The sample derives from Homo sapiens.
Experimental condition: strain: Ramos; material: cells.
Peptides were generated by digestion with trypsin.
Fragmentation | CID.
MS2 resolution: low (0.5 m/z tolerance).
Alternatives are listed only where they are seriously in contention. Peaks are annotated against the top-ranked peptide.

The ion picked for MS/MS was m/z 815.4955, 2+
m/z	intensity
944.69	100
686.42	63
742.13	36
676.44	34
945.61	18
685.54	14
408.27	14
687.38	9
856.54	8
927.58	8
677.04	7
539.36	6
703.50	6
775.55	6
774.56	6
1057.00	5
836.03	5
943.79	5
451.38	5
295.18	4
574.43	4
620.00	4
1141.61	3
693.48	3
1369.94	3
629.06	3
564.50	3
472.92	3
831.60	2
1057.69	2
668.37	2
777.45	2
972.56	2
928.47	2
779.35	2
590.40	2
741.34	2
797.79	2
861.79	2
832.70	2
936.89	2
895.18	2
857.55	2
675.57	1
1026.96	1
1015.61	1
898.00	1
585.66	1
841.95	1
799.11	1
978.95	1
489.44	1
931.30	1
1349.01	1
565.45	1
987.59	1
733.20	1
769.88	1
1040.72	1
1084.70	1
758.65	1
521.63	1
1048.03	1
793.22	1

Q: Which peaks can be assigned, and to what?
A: {"668.37": "y6-H2O", "685.54": "b4-H2O", "686.42": "y6", "687.38": "y6 isotope", "703.50": "b4", "774.56": "b5", "831.60": "b6", "832.70": "b6 isotope", "856.54": "y8", "857.55": "y8 isotope", "927.58": "y9", "928.47": "y9 isotope", "944.69": "b7", "945.61": "b7 isotope", "1141.61": "y11", "1369.94": "b11"}

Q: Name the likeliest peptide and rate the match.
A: [TMTpro]-AITIAGIPQSIIE, probability 99%

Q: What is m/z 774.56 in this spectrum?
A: The ion b5 accounts for m/z 774.56: the first 5 residues (AITIA), charge 1+.

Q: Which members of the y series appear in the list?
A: y6, y8, y9 and y11.

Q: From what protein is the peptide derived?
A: Poly(rC)-binding protein 2 (PCBP2, Q15366), residues 145 to 157.

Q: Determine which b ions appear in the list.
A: b4, b5, b6, b7 and b11.